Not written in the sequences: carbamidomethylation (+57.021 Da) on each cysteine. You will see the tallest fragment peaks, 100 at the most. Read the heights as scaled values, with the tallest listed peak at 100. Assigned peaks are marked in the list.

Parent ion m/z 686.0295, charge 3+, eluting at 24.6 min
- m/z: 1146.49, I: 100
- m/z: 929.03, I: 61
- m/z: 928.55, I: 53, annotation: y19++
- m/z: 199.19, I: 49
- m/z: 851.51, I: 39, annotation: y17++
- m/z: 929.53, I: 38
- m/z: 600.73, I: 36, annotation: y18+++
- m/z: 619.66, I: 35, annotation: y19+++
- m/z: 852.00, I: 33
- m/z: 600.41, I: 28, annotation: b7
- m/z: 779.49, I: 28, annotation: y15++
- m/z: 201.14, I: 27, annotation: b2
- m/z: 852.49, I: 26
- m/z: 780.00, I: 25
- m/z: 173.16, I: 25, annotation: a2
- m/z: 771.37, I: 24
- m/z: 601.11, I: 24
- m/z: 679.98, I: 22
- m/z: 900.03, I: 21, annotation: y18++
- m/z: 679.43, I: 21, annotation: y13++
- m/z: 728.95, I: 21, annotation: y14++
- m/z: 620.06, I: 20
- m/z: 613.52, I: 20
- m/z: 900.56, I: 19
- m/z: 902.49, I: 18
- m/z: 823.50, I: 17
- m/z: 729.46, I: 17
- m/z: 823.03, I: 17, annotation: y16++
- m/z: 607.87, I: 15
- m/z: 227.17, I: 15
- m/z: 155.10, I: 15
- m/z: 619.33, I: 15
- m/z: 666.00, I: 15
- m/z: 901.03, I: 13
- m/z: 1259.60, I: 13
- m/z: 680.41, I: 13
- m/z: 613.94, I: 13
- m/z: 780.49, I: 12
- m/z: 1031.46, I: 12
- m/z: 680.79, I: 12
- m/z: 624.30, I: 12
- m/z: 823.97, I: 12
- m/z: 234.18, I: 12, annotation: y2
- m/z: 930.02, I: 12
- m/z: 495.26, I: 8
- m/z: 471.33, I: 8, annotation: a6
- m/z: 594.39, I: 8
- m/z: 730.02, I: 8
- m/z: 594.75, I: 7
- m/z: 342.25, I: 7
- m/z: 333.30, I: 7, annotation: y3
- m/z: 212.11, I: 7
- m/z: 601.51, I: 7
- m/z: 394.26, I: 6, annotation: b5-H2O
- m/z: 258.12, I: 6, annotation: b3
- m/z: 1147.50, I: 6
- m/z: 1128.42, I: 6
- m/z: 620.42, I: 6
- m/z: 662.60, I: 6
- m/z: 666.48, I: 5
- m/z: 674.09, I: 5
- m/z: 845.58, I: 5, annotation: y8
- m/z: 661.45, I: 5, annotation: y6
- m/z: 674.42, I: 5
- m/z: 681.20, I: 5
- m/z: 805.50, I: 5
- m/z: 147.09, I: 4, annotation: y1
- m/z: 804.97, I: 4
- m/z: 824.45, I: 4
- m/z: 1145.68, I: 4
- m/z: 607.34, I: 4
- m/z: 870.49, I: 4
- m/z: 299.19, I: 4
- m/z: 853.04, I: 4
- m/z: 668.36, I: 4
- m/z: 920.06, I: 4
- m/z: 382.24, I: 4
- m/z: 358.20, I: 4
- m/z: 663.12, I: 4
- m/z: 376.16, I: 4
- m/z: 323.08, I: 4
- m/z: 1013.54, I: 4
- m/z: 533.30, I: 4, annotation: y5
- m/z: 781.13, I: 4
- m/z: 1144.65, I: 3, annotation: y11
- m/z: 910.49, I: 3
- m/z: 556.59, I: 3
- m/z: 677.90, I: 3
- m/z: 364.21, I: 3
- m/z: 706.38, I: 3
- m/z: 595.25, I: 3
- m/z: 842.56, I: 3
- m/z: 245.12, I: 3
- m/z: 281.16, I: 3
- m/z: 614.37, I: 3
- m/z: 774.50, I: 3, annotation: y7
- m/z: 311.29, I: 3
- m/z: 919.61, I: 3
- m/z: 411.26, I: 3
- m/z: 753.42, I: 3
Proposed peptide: AEGPGSTVGRPSDALQSIVSK (0.99)
PTMs: none; Mass error: +3.4 ppm; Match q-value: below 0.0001; Protein: DUF1512 domain-containing protein (Nmar_0599, A9A366); Measured neutral mass: 2055.067 Da

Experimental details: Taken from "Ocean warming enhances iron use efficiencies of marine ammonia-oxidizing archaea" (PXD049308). organism=Nitrosopumilus maritimus SCM1. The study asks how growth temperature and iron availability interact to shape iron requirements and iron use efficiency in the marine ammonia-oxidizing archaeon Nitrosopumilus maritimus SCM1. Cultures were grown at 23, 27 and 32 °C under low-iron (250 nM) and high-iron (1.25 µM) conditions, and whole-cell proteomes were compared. The sample: strain: SCM1; material: whole cells; medium: trace metal clean medium with 1 mM ammonia. For digestion, trypsin was used. Data acquired on Orbitrap Fusion. The fragment scans are low resolution (about ±0.5 m/z).